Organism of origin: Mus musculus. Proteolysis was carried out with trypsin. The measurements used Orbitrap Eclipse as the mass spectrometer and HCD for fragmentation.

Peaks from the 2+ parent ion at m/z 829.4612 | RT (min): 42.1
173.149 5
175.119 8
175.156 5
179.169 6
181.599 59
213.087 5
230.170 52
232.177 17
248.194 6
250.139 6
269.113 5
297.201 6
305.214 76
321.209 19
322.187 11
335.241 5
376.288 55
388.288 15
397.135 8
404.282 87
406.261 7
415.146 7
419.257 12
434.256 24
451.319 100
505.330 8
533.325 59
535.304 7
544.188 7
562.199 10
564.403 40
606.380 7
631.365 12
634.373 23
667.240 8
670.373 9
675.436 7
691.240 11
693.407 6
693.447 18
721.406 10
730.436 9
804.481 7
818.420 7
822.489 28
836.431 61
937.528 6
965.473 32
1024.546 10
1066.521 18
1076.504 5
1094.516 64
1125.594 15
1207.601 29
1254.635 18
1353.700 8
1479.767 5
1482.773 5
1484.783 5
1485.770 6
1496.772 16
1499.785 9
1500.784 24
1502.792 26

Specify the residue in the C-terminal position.
Lysine, K.

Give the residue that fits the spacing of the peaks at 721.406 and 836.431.
Subtraction gives 115.025, which matches the residue mass of aspartate (D) (115.027).

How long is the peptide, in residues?
9 residues.

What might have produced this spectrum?
(+304.21)-VETSDEEIK(+304.21) (confidence 99%)

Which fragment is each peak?
ion	m/z
tag ion	305.21
a1	376.29
b1	404.28
y1	451.32
a2	505.33
b2	533.33
y2	564.40
a3	606.38
b3	634.37
y3-H2O	675.44
a4	693.41
y3	693.45
b4	721.41
y4-H2O	804.48
b5-H2O	818.42
y4	822.49
b5	836.43
b6	965.47
y6	1024.55
a7	1066.52
b7-H2O	1076.50
b7	1094.52
y7	1125.59
b8	1207.60
y8	1254.64

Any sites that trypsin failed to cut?
The peptide contains none.

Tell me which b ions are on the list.
b1, b2, b3, b4, b5, b6, b7 and b8.